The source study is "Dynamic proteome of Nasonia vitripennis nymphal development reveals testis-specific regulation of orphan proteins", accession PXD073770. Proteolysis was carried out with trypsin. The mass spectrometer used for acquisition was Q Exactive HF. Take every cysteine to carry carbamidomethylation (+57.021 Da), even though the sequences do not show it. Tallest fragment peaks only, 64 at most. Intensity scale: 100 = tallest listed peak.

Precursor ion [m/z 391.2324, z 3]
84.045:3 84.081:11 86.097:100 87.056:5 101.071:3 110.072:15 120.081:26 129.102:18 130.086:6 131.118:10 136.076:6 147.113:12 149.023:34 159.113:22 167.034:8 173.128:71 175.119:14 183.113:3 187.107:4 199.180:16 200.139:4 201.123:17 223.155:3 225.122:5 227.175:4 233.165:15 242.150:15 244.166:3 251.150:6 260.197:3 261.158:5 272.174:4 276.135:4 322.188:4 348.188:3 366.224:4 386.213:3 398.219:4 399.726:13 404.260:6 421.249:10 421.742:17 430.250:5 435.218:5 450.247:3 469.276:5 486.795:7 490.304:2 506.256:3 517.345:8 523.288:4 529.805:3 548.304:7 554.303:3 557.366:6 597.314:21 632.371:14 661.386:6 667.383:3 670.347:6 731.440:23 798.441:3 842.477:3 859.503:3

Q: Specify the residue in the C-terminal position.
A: K (lysine).

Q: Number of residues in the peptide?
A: A total of 11 residues.

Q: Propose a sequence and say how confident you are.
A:
* IFIHIISSGGK (confidence 99%)

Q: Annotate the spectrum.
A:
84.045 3 unknown
84.081 11 imm K-NH3
86.097 100 imm L/I
87.056 5 unknown
101.071 3 unknown
110.072 15 imm H
120.081 26 imm F
129.102 18 y1-H2O
130.086 6 y1-NH3
131.118 10 unknown
136.076 6 unknown
147.113 12 y1
149.023 34 unknown
159.113 22 unknown
167.034 8 unknown
173.128 71 unknown
175.119 14 unknown
183.113 3 unknown
187.107 4 y2-NH3
199.180 16 unknown
200.139 4 unknown
201.123 17 unknown
223.155 3 unknown
225.122 5 unknown
227.175 4 unknown
233.165 15 a2
242.150 15 unknown
244.166 3 unknown
251.150 6 unknown
260.197 3 unknown
261.158 5 b2
272.174 4 unknown
276.135 4 unknown
322.188 4 y7-H2O 2+
348.188 3 y4
366.224 4 unknown
386.213 3 unknown
398.219 4 int(FIH)
399.726 13 y8 2+
404.260 6 unknown
421.249 10 unknown
421.742 17 unknown
430.250 5 unknown
435.218 5 y5
450.247 3 unknown
469.276 5 unknown
486.795 7 unknown
490.304 2 unknown
506.256 3 unknown
517.345 8 unknown
523.288 4 unknown
529.805 3 y10 2+
548.304 7 y6
554.303 3 unknown
557.366 6 unknown
597.314 21 unknown
632.371 14 unknown
661.386 6 y7
667.383 3 unknown
670.347 6 unknown
731.440 23 unknown
798.441 3 y8
842.477 3 unknown
859.503 3 unknown
Probably mixed in: SLLQVDLTKR, 3+, precursor 391.57. Ions: 175.119 y1, 201.123 b2, 404.260 y3, 517.345 y4, 632.371 y5, 731.440 y6, 859.503 y7